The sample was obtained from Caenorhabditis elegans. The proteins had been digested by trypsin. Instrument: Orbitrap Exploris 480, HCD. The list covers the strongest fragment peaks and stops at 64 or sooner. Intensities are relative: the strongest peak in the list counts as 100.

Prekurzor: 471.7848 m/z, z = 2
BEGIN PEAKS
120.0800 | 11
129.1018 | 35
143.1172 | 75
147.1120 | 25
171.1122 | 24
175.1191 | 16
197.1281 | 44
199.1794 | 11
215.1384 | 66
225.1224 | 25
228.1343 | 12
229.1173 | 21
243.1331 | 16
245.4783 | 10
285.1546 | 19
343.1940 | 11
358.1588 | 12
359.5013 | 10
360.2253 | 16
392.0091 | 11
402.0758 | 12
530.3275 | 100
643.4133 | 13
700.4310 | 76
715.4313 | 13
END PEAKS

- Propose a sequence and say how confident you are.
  {"ELGLGINVK": "99%"}

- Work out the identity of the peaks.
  {"530.33": "y5", "700.43": "y7", "143.12": "int(LG-CO)", "215.14": "a2", "129.10": "y1-H2O", "147.11": "y1", "225.12": "b2-H2O", "171.11": "int(LG)", "285.15": "int(GIN)", "243.13": "b2", "360.23": "y3", "643.41": "y6", "228.13": "int(IN)", "343.19": "y3-NH3"}